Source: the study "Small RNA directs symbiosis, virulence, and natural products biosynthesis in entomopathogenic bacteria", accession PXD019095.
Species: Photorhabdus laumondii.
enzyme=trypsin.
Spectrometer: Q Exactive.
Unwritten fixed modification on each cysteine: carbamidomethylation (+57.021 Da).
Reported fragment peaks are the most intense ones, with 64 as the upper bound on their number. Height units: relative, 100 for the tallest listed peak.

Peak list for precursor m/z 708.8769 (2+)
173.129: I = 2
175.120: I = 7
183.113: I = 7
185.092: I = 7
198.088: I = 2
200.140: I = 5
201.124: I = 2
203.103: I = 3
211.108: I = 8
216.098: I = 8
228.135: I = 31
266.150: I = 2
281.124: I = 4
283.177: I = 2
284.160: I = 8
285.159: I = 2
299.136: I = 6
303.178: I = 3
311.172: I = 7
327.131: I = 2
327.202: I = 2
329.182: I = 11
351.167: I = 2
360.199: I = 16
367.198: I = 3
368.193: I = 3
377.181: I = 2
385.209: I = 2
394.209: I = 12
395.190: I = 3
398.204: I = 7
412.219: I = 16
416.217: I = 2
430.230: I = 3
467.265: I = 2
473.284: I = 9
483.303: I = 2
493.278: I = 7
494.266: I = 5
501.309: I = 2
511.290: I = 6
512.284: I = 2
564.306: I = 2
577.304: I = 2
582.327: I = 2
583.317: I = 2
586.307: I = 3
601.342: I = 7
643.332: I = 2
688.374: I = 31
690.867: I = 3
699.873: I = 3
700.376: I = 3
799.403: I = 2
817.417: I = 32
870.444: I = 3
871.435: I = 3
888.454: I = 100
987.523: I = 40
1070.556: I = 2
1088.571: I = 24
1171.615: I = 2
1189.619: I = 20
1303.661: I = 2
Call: LNTTVAESQLGQR
Confidence in the match: 99%
Not ruled out: none found
Modifications: none; Molecular formula: C58H101N19O22; Share of listed intensity explained: 84%; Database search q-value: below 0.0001; Protein: Pseudouridine synthase (rluD, A0A6L9JLH2)
Identified fragments:
mz,ion
888.454,y8
987.523,y9
817.417,y7
228.135,b2
688.374,y6
1088.571,y10
1189.619,y11
360.199,y3
412.219,b4-H2O
329.182,b3
473.284,y4
216.098,internal NT
211.108,b2-NH3
311.172,b3-H2O
183.113,internal TV-H2O
175.120,y1
185.092,internal TT-H2O
601.342,y5
511.290,b5-H2O
494.266,y9^2
200.140,a2
203.103,internal TT
430.230,b4
700.376,precursor-H2O^2 iso1
870.444,y8-H2O
303.178,y2
871.435,y8-NH3
699.873,precursor-H2O^2
586.307,y11-H2O^2
201.124,internal TV
643.332,y12-H2O^2
582.327,b6-H2O
173.129,internal TV-CO
198.088,internal NT-H2O
1303.661,y12
1171.615,y11-H2O
512.284,b5-H2O iso1
416.217,internal NTTV
1070.556,y10-H2O